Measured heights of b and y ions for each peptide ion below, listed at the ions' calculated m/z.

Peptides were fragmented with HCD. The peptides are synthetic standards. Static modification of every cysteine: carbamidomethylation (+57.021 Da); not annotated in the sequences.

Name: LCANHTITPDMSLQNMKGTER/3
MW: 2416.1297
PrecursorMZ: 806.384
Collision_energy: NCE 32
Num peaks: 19
175.119 25 y_1+
274.122 15 b_2+
462.231 51 y_4+
538.779 15 y_9++
582.296 15 y_10++
590.326 49 y_5+
627.784 13 b_11++
647.816 49 y_11++
697.309 43 b_6+
721.366 71 y_6+
753.856 100 y_13++
804.379 24 y_14++
810.393 19 b_7+
835.409 90 y_7+
911.440 100 b_8+
911.445 100 y_16++
963.468 88 y_8+
1076.552 24 y_9+
1123.520 41 b_10+

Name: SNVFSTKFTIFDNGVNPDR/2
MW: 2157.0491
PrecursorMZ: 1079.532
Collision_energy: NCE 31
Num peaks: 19
175.119 51 y_1+
202.082 52 b_2+
301.151 60 b_3+
387.199 23 y_3+
448.219 15 b_4+
501.242 23 y_4+
535.251 16 b_5+
771.374 68 y_7+
886.401 24 y_8+
911.462 22 b_8+
929.460 25 y_16++
1033.470 64 y_9+
1146.554 35 y_10+
1247.601 70 y_11+
1387.689 17 b_12+
1394.670 100 y_12+
1522.765 31 y_13+
1710.845 35 y_15+
1857.913 17 y_16+

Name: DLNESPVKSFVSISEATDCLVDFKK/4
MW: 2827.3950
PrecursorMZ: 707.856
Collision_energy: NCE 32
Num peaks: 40
147.113 34 y_1+
229.118 78 b_2+
275.208 27 y_2+
343.161 30 b_3+
422.276 58 y_3+
455.247 23 y_7++
472.204 9 b_4+
512.760 10 y_8++
537.303 71 y_4+
559.236 10 b_5+
563.284 32 y_9++
571.291 10 y_15+++
598.803 53 y_10++
620.313 7 y_16+++
636.372 41 y_5+
649.324 8 y_17+++
663.324 21 y_11++
706.840 100 y_12++
708.872 46 b_13++
749.456 22 y_6+
755.357 15 b_7+
757.396 31 y_20+++
763.382 27 y_13++
786.407 27 y_21+++
806.898 78 y_14++
829.421 13 y_22+++
856.432 38 y_15++
867.435 41 y_23+++
883.452 8 b_8+
909.486 56 y_7+
970.484 30 b_9+
973.482 17 y_17++
1024.513 54 y_8+
1037.530 13 y_18++
1040.481 38 b_19++
1117.552 22 b_10+
1125.561 71 y_9+
1196.598 61 y_10+
1325.641 21 y_11+
1412.673 40 y_12+

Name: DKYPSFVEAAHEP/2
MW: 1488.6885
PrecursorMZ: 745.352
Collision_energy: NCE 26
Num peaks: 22
116.071 7 y_1+
244.129 52 b_2+
382.172 10 y_3+
407.193 89 b_3+
453.209 4 y_4+
504.245 4 b_4+
524.246 6 y_5+
542.259 10 y_10++
623.299 13 b_11++
623.791 46 y_11++
653.289 9 y_6+
687.820 100 b_12++
738.346 3 b_6+
752.357 8 y_7+
837.414 6 b_7+
899.426 5 y_8+
966.457 4 b_8+
986.458 10 y_9+
1083.510 95 y_10+
1108.531 6 b_10+
1245.590 7 b_11+
1246.574 20 y_11+

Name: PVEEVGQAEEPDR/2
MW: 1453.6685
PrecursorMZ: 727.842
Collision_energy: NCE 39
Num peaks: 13
175.119 100 y_1+
197.128 83 b_2+
326.171 54 b_3+
387.199 53 y_3+
455.214 40 b_4+
516.241 31 y_4+
645.284 11 y_5+
716.321 28 y_6+
844.380 9 y_7+
901.401 75 y_8+
1000.469 45 y_9+
1129.512 21 y_10+
1258.555 33 y_11+

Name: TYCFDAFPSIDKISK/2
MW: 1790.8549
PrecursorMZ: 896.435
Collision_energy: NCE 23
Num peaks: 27
147.113 4 y_1+
234.145 15 y_2+
265.118 9 b_2+
347.229 5 y_3+
425.149 20 b_3+
475.324 11 y_4+
572.217 4 b_4+
590.351 7 y_5+
684.364 1 y_12++
687.244 14 b_5+
703.435 2 y_6+
758.281 12 b_6+
764.379 78 y_13++
779.866 1 b_13++
790.467 3 y_7+
823.382 1 b_14++
845.911 9 y_14++
887.520 100 y_8+
905.350 20 b_7+
1034.588 28 y_9+
1105.625 22 y_10+
1202.519 1 b_10+
1220.652 21 y_11+
1317.546 1 b_11+
1367.721 16 y_12+
1527.751 6 y_13+
1558.725 5 b_13+

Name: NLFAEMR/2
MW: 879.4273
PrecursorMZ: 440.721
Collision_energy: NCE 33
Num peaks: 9
175.119 13 y_1+
228.134 11 b_2+
306.159 30 y_2+
327.157 1 y_5++
375.203 5 b_3+
435.202 10 y_3+
506.239 44 y_4+
653.308 100 y_5+
766.392 3 y_6+

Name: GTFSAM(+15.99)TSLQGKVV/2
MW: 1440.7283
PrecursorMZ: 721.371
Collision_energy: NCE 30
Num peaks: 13
159.076 28 b_2+
217.155 62 y_2+
345.250 29 y_3+
393.177 20 b_4+
402.271 89 y_4+
530.330 35 y_5+
730.446 24 y_7+
831.493 63 y_8+
978.529 67 y_9+
1040.472 26 b_10+
1049.566 53 y_10+
1136.598 100 y_11+
1283.666 27 y_12+

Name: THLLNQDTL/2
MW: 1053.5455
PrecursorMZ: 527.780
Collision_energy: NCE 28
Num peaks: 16
132.102 44 y_1+
233.150 58 y_2+
239.114 50 b_2+
290.166 8 b_5++
348.177 3 y_3+
352.198 61 b_3+
354.195 12 b_6++
411.709 24 b_7++
462.233 56 b_8++
465.282 49 b_4+
476.235 3 y_4+
579.325 46 b_5+
590.278 4 y_5+
707.383 41 b_6+
822.410 100 b_7+
923.458 36 b_8+

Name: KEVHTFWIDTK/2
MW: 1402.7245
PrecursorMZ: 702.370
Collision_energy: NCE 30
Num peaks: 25
147.113 31 y_1+
248.160 100 y_2+
258.145 11 b_2+
357.213 20 b_3+
363.187 28 y_3+
476.271 14 y_4+
494.272 27 b_4+
521.279 4 b_8++
524.267 6 y_8++
573.801 18 y_9++
578.793 5 b_9++
595.320 4 b_5+
629.317 6 b_10++
638.322 19 y_10++
662.351 13 y_5+
742.388 12 b_6+
809.419 15 y_6+
910.467 43 y_7+
928.468 13 b_7+
1041.552 24 b_8+
1047.526 44 y_8+
1146.594 20 y_9+
1156.579 69 b_9+
1257.626 15 b_10+
1275.637 12 y_10+

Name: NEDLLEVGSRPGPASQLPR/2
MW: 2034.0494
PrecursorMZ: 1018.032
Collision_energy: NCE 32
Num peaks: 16
175.119 12 y_1+
244.093 7 b_2+
272.172 10 y_2+
359.120 11 b_3+
472.204 11 b_4+
585.288 6 b_5+
611.836 5 y_12++
661.370 38 y_13++
714.330 6 b_6+
725.892 4 y_14++
813.399 10 b_7+
838.976 100 y_16++
896.489 28 y_17++
922.510 41 y_9+
1113.553 9 b_10+
1763.892 5 b_17+

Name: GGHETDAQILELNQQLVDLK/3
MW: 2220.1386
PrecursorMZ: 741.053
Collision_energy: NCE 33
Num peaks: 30
147.113 24 y_1+
252.109 7 b_3+
260.197 38 y_2+
334.635 9 b_7++
375.224 47 y_3+
381.152 12 b_4+
398.665 25 b_8++
455.207 26 b_9++
474.292 26 y_4+
479.272 1 y_8++
482.199 7 b_5+
511.749 8 b_10++
576.270 7 b_11++
587.376 21 y_5+
597.226 15 b_6+
632.812 2 b_12++
668.263 24 b_7+
715.435 13 y_6+
753.863 2 b_14++
796.322 100 b_8+
817.892 3 b_15++
843.493 11 y_7+
909.406 59 b_9+
957.536 34 y_8+
1022.490 12 b_10+
1070.620 18 y_9+
1151.533 15 b_11+
1199.663 18 y_10+
1264.617 3 b_12+
1312.747 8 y_11+

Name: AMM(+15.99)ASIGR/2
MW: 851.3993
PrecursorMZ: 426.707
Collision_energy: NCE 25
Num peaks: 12
175.119 9 y_1+
203.085 27 b_2+
232.140 13 y_2+
325.668 40 y_6++
345.224 15 y_3+
350.120 17 b_3+
391.188 41 y_7++
421.157 5 b_4+
432.257 43 y_4+
503.294 88 y_5+
650.329 100 y_6+
781.370 2 y_7+

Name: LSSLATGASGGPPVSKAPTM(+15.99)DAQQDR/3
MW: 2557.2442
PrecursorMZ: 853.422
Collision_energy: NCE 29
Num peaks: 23
175.119 17 y_1+
201.123 25 b_2+
288.155 24 b_3+
401.239 10 b_4+
472.277 9 b_5+
539.235 17 y_9++
573.324 6 b_6+
617.300 23 y_5+
682.317 14 y_12++
780.378 8 y_14++
828.904 61 y_15++
857.415 34 y_16++
885.926 51 y_17++
929.442 81 y_18++
964.960 39 y_19++
993.471 99 y_20++
1043.995 100 y_21++
1077.463 50 y_9+
1079.513 71 y_22++
1148.500 25 y_10+
1179.571 20 y_24++
1223.087 11 y_25++
1363.627 11 y_12+